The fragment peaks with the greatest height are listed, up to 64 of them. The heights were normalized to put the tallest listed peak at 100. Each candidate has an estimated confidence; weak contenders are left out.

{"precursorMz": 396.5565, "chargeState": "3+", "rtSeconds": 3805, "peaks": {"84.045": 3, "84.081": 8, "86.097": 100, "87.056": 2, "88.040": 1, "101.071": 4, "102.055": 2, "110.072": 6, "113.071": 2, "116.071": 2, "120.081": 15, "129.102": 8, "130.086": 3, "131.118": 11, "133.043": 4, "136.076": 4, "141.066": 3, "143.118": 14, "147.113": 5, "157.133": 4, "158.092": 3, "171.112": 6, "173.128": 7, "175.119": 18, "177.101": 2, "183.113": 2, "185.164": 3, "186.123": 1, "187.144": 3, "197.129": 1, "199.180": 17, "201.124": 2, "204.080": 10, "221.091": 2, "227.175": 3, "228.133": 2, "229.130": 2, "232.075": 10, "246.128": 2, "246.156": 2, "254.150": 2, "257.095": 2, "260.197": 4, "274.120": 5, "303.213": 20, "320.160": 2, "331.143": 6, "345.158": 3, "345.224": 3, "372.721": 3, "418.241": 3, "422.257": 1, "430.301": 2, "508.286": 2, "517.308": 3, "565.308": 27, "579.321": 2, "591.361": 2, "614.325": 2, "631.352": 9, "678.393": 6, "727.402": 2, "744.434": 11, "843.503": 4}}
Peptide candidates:
1. LC[Carbamidomethyl]AVLNVDKR - 0.99
PTMs: carbamidomethylation on C2
Molecular formula: C50H90N16O15S
Calculated mass: 1186.6492 Da
Precursor mass error: -1.3 ppm
Intensity explained: 60%
Species: Glycine max
Measured neutral mass: 1186.648 Da
Peak assignments: 175.119 y1 +R | 303.213 y2 +K | 418.241 y3 +D | 517.308 y4 +V | 631.352 y5 +N | 744.434 y6 +L | 372.721 y6^2 | 843.503 y7 +V | 422.257 y7^2 | 274.120 b2 +LC[Carbamidomethyl] | 345.158 b3 +A | 158.092 y1-NH3 | 614.325 y5-NH3 | 727.402 y6-NH3 | 246.128 a2 | 143.118 internal AV-CO | 171.112 internal AV | 204.080 internal C[Carbamidomethyl]A-CO | 228.133 internal LN | 232.075 internal C[Carbamidomethyl]A | 331.143 internal C[Carbamidomethyl]AV | 84.081 imm K-NH3 | 86.097 imm L/I | 87.056 imm N | 88.040 imm D | 133.043 imm C(cam)

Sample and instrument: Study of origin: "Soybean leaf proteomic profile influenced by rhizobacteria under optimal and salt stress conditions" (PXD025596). The analysed material came from Glycine max. Experimental condition: material: leaf; setting: growth chamber, vermiculite; time: 28 days after planting. Protein cleavage by trypsin. Acquisition was done on Q Exactive HF.